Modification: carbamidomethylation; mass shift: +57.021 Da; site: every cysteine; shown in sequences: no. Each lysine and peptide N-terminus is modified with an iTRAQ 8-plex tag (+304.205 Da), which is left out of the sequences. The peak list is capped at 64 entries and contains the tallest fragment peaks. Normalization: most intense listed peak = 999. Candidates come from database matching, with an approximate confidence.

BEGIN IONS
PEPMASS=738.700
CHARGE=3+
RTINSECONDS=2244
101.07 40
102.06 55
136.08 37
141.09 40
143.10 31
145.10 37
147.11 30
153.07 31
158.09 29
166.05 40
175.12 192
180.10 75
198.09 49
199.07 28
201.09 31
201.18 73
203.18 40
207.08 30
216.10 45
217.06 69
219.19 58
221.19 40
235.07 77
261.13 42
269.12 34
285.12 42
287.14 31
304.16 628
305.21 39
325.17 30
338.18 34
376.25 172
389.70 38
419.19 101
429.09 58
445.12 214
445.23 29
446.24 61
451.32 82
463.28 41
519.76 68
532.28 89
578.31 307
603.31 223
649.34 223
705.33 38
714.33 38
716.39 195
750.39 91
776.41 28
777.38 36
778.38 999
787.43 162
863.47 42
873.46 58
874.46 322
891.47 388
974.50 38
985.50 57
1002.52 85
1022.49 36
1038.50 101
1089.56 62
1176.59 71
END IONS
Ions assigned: y1 +R 175.12, y2 +E 304.16, y3 +D 419.19, y4 +L 532.28, y5 +A 603.31, y6 +L 716.39, y7 +A 787.43, y8 +S 874.46, y9 +Q 1002.52, y10 +S 1089.56, y11 +S 1176.59, b1 +A 376.25, b2 +S 463.28, b3 +D 578.31, b4 +A 649.34, b5 +E 778.38, b6 +I 891.47, b7 +M(+15.99) 1038.50, y1-NH3 158.09, y2-NH3 287.14, y9-NH3 985.50, b6-H2O 873.46, b7-CH4SO 974.50, a5 750.39, a6 863.47, internal SQ-H2O 198.09, internal AE 201.09, internal M(+15.99)S-CO 207.08, internal SQ 216.10, internal M(+15.99)S-H2O 217.06, internal M(+15.99)S 235.07, internal IM(+15.99) 261.13, immonium Q 101.07, immonium E 102.06, cleaved tag 305.21
Best match: ASDAEIM(+15.99)SSQSALALDER (confidence 99%)
Formula: C83[13C]7H152N25[15N]O36S; Calculated monoisotopic mass: 2213.0788 Da; Explained intensity: 78%; Precursor neutral mass: 2213.078 Da; Residues the ladder does not order: none

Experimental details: Sample: Rattus rattus. Experimental condition: material: INS-1E insulinoma cells; strain: INS-1E. Proteolytic enzyme: trypsin. Measured on LTQ Orbitrap Velos (HCD).